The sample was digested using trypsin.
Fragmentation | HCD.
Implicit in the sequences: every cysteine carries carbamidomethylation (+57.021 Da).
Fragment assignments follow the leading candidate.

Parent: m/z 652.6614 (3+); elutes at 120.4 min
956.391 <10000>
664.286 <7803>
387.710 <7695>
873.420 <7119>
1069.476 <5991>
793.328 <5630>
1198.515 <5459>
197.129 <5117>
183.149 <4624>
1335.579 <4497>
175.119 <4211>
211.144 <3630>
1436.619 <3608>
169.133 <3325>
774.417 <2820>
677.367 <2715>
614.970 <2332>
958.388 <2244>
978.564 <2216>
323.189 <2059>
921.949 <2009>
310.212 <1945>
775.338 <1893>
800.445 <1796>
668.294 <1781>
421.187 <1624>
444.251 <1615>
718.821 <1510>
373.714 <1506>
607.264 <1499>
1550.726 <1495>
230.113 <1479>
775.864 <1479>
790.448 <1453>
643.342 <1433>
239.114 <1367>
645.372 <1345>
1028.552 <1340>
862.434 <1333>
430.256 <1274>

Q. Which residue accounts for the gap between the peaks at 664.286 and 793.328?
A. Spacing 129.042 -> glutamate (E), residue mass 129.043.

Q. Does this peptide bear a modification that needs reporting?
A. Modifications to report: none.

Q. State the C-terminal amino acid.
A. The residue is arginine (R).

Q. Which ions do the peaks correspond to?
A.
y(1): 175.12
y(3): 421.19
y(4): 607.26
y(5): 664.29
y(6): 793.33
y(7): 956.39
y(8): 1069.48
y(9): 1198.52
y(10): 1335.58
y(10)^2: 668.29
y(11): 1436.62
y(11)^2: 718.82
y(14)^2: 873.42
y(15)^2: 921.95
y(15)^3: 614.97
b(2): 211.14
b(8)^2: 444.25
a(2): 183.15
PV-28 internal: 169.13
PV internal: 197.13
TH internal: 239.11
PVI internal: 310.21
PPVITH internal: 645.37

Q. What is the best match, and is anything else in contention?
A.
1. IPPVITHEIYEGWMDR (prob. 98%)